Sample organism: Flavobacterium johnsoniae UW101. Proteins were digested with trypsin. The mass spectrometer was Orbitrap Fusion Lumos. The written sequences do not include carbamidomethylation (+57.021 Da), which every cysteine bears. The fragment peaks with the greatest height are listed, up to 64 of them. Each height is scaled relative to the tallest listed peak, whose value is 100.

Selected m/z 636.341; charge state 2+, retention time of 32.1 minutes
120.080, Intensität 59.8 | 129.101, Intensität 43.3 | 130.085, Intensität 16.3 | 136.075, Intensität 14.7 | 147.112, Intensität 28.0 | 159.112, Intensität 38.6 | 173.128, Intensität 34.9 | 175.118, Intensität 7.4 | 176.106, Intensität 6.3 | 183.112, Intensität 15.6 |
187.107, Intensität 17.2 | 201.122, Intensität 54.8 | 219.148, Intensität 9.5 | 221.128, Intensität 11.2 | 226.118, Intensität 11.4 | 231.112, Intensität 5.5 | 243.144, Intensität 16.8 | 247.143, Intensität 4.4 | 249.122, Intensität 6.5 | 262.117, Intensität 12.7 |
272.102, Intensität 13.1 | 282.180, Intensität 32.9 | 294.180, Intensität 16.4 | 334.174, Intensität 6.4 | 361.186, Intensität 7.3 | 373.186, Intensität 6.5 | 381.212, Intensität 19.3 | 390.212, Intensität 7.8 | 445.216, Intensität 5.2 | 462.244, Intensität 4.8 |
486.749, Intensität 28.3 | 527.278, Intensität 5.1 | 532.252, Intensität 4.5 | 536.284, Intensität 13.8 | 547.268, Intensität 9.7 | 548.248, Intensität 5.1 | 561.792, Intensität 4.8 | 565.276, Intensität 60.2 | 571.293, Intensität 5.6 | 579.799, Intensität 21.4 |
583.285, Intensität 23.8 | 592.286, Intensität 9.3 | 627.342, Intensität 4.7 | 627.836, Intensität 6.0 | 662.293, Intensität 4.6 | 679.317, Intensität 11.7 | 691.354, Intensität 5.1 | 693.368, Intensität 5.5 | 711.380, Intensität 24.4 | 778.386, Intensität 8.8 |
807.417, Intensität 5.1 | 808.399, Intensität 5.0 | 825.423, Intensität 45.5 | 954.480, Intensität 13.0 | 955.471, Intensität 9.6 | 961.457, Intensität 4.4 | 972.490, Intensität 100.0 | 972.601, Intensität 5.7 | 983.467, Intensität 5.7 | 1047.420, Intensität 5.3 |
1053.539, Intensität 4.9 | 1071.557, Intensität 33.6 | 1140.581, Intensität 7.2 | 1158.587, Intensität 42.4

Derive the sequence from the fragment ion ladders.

The precursor's neutral mass is 1270.667 Da, given m/z 636.341 and charge 2+.

y ladder (C-terminus first), start = water + proton (19.018):
y1 147.112: +128.094 = K
y2 294.180: +147.068 = F
y3 381.212: +87.032 = S
y? 583.285: +202.073 = tentatively A + M, or D + S, order unknown
y? 711.380: +128.095 = K
y? 825.423: +114.043 = N
y? 972.490: +147.067 = F
y? 1071.557: +99.067 = V
y? 1158.587: +87.030 = S
MH+ - last y ion: 113.09 = L/I

Reading, N- to C-terminus: LSVFNK<202.073>SFK (unresolved stretches are given as masses). L = Leu or Ile.

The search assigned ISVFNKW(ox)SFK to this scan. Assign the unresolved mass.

202.073 = W(ox) (calculated 202.074)
The whole peptide comes to 1270.671 Da, against 1270.667 measured.

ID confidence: 90%
Matched peaks:
ion	m/z
y1	147.112
y2	294.180
y3	381.212
y4	583.285
y5	711.380
y6	825.423
y7	972.490
y7++	486.749
y8	1071.557
y8++	536.284
y9	1158.587
y9++	579.799
b2	201.122
y1-H2O	129.101
y1-NH3	130.085
y4-H2O	565.276
y5-H2O	693.368
y6-H2O	807.417
y6-NH3	808.399
y7-H2O	954.480
y7-NH3	955.471
y8-H2O	1053.539
y8-H2O++	527.278
y9-H2O	1140.581
b2-H2O	183.112
b3-H2O	282.180
a2	173.128
internal SV-CO	159.112
internal SV	187.107
internal VF-CO	219.148
internal NK	243.144
internal VF	247.143
internal FN	262.117
internal SVF	334.174
internal VFN	361.186
internal FNK	390.212
internal NKW(ox)	445.216
internal NKW(ox)S	532.252
internal FNKW(ox)	592.286
imm. F	120.080